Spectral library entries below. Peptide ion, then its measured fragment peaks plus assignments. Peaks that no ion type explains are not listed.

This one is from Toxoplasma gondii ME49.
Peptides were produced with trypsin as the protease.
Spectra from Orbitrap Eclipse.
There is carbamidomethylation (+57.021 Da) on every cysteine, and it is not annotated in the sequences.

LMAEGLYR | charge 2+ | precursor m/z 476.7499
84.045  4 "immonium E-H2O"
86.096  45 "immonium L/I"
102.055  4 "immonium E"
104.053  8 "immonium M"
136.075  61 "immonium Y"
173.092  5 "AE-CO internal"
175.119  17 "y1+"
201.086  3 "AE internal"
217.137  43 "a2+"
245.132  14 "b2+"
258.109  5 "AEG internal"
321.158  5 "y2-NH3+"
508.288  28 "y4+"
637.330  18 "y5+"
691.335  5 "y6-NH3+"
708.368  100 "y6+"
839.411  33 "y7+"
Estimated confidence: 99%

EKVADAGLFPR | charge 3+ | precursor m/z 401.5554
86.096  83 "immonium L/I"
102.054  5 "a1+"
120.081  69 "immonium F"
143.118  21 "VA-CO internal"
158.092  21 "y1-NH3+"
171.113  10 "VA internal"
175.119  100 "y1+"
210.124  5 "y3++"
240.135  9 "b2-H2O+"
255.145  32 "y2-NH3+"
272.172  81 "y2+"
339.203  7 "b3-H2O+"
419.241  90 "y3+"
532.324  26 "y4+"
589.345  34 "y5+"
653.322  6 "b7-H2O+"
Estimated confidence: 99%

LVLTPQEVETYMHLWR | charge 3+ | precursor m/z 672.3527
110.071  6 "immonium H"
136.075  8 "immonium Y"
159.092  3 "immonium W"
175.119  12 "y1+"
185.165  100 "a2+"
187.144  18 "LT-CO internal"
197.129  6 "LT-H2O internal"
198.124  8 "PQ-CO internal"
213.160  63 "b2+"
215.139  23 "LT internal"
226.119  33 "PQ internal"
229.119  4 "EV internal"
314.206  5 "VLT internal"
326.245  11 "b3+"
355.162  36 "PQE internal"
357.178  4 "QEV internal"
361.199  14 "y2+"
427.295  6 "b4+"
454.229  12 "PQEV internal"
474.284  14 "y3+"
583.272  5 "PQEVE internal"
611.342  22 "y4+"
682.328  7 "y10++"
737.358  9 "y11-H2O++"
742.383  21 "y5+"
746.358  7 "y11++"
786.378  10 "y12-NH3++"
794.885  72 "y12++"
795.387  90 "y12++ isotope"
836.409  6 "y13-H2O++"
845.413  14 "y13++"
845.912  19 "y13++ isotope"
862.503  11 "b8-H2O+"
893.440  6 "y14-NH3++"
905.447  23 "y6+"
1006.495  32 "y7+"
1135.537  54 "y8+"
1234.607  33 "y9+"
1345.631  6 "y10-H2O+"
1363.647  41 "y10+"
1491.721  8 "y11+"
Estimated confidence: 99%

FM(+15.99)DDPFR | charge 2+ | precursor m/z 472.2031
88.039  4 "immonium D"
120.080  100 "immonium F"
158.093  5 "y1-NH3+"
175.119  35 "y1+"
231.113  9 "b2-CH4SO+"
295.111  4 "b2+"
346.139  5 "b3-CH4SO+"
401.231  8 "y3-H2O+"
402.213  7 "y3-NH3+"
419.240  100 "y3+"
440.205  15 "precursor-CH4SO++"
534.269  18 "y4+"
649.294  33 "y5+"
732.334  20 "y6-CH4SO+"
796.328  12 "y6+"
Estimated confidence: 99%